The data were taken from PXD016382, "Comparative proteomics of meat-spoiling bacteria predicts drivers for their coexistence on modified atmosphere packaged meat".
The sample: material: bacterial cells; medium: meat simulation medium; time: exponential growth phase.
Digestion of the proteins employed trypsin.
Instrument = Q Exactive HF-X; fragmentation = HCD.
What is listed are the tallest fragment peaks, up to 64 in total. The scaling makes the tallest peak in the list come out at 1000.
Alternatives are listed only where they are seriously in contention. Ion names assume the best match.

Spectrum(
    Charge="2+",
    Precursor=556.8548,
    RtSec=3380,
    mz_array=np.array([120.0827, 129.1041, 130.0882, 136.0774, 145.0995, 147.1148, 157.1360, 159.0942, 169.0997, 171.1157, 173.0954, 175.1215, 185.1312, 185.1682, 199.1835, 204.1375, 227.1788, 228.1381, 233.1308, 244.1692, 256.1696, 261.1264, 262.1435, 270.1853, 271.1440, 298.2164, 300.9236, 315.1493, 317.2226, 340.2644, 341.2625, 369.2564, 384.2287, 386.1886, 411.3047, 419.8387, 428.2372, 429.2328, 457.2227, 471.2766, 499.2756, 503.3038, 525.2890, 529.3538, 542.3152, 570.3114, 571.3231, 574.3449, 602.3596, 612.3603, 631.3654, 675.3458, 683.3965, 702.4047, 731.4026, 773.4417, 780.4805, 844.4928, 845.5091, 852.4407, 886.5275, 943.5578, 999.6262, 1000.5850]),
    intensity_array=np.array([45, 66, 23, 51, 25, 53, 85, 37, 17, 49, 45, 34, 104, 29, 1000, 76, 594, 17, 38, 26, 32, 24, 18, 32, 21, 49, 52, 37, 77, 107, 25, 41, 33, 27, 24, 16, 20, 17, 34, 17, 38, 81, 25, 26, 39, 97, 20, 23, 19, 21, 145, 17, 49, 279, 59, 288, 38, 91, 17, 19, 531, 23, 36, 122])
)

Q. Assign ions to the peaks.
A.
147.1148,y1+
204.1375,y2+
317.2226,y3+
503.3038,y4+
574.3449,y5+
631.3654,y6+
702.4047,y7+
773.4417,y8+
886.5275,y9+
227.1788,b2+
340.2644,b3+
411.3047,b4+
129.1041,y1-H2O+
130.0882,y1-NH3+
199.1835,a2+
157.1360,int. LA-CO
171.1157,int. LG
185.1312,int. LA
256.1696,int. LAA
271.1440,int. AAGA
298.2164,int. ILA
315.1493,int. GAW
369.2564,int. ILAA
386.1886,int. AGAW
428.2372,int. GAWL
159.0942,immonium W

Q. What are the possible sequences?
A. IILAAGAWLGK (99%)

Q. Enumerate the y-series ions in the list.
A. y1, y2, y3, y4, y5, y6, y7, y8 and y9.

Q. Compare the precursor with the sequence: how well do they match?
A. The calculated m/z is 556.8450, so the error is +17.7 ppm.

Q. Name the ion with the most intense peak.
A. m/z 199.1835 is due to a2+, that is, the first 2 residues (II), charge 1+, minus CO.

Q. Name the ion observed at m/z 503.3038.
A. The peak at m/z 503.3038 is assigned to y4+, which represents the last 4 residues (WLGK), charge 1+.